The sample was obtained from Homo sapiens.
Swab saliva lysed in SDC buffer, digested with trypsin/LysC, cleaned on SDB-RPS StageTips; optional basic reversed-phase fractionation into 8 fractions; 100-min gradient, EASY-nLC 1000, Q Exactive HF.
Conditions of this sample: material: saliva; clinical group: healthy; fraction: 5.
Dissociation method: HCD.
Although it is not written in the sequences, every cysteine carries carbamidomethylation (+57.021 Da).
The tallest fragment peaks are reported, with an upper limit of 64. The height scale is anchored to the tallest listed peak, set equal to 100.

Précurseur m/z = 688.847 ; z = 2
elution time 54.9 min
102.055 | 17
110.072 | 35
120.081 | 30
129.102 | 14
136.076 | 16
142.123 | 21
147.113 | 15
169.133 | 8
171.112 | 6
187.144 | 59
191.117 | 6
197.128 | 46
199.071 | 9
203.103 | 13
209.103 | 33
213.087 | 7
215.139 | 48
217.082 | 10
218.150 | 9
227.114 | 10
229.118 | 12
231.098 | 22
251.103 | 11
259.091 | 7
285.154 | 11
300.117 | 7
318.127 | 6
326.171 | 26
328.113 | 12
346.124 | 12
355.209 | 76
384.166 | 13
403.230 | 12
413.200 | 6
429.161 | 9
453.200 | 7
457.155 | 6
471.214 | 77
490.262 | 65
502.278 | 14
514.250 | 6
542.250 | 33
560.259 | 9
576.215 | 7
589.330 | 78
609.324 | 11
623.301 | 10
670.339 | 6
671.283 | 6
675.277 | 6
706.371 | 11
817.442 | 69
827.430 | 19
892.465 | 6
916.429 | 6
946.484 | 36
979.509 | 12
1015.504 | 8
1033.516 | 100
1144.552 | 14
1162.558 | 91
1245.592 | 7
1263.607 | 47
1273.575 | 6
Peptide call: ITESEEVVSREV - firm
Modified residues: none; Elemental formula: C57H97N15O24; Bond coverage: 8 of 11
Identified fragments: 102.055 = imm(E); 187.144 = a2; 197.128 = b2-H2O; 199.071 = internal-ES-H2O; 203.103 = internal-TE-CO; 213.087 = internal-TE-H2O; 215.139 = b2; 217.082 = internal-ES; 229.118 = y2-H2O; 231.098 = internal-TE; 259.091 = internal-EE; 300.117 = internal-TES-H2O; 318.127 = internal-TES; 326.171 = b3-H2O; 328.113 = internal-ESE-H2O; 346.124 = internal-ESE; 403.230 = y3; 413.200 = b4-H2O; 490.262 = y4; 542.250 = b5-H2O; 560.259 = b5; 589.330 = y5; 623.301 = y11-H2O 2+; 671.283 = b6-H2O; 817.442 = y7; 946.484 = y8; 1015.504 = y9-H2O; 1033.516 = y9; 1144.552 = y10-H2O; 1162.558 = y10; 1245.592 = y11-H2O; 1263.607 = y11